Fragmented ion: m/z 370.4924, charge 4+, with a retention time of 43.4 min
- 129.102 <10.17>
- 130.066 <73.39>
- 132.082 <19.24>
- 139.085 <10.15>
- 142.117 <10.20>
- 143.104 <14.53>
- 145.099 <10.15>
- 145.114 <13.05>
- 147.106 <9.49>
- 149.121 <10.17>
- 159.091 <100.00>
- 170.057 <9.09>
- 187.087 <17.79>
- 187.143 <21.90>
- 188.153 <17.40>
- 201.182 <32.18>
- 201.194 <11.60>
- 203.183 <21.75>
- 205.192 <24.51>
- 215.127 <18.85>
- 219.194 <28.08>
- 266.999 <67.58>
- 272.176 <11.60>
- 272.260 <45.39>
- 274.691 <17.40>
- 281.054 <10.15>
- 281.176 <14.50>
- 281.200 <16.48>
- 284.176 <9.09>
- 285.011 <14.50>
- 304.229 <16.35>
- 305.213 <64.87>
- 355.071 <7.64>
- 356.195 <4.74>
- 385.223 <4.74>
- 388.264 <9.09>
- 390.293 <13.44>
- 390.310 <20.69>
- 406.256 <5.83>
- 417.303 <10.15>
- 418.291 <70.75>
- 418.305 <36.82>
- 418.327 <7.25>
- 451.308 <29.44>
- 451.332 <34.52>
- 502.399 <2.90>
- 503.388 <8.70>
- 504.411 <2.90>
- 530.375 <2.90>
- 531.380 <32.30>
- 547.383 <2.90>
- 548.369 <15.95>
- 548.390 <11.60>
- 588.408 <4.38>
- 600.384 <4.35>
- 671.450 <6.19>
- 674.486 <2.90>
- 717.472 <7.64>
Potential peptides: {"[iTRAQ8plex]-LLWTIPK[iTRAQ8plex]": "90%"}
Calculated monoisotopic mass: 1477.9482 Da
Error: -5.2 ppm
Explained intensity: 28%
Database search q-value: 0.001
Neutral mass: 1477.940 Da
Stretches of unproven order: T4-I5, P6-K7
Fragment assignments: 548.369 -> y2; 274.691 -> y2 2+; 418.291 -> b1; 531.380 -> b2; 717.472 -> b3; 503.388 -> a2; 159.091 -> Imm-W; 305.213 -> intact tag

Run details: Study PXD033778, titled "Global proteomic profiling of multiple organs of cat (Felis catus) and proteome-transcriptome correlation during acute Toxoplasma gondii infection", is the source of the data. The sample under study is from Felis catus. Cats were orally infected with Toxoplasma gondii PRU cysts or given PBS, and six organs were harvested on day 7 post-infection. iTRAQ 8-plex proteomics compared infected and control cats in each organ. Tissue lysed in urea/thiourea, trypsin digestion, 8-plex iTRAQ labelling, SCX into 20 fractions, nanoLC on C18, TripleTOF 5600 data-dependent acquisition. The sample: time: 7 days post-infection. Protease for the digest: trypsin. The instrument used was TripleTOF 5600.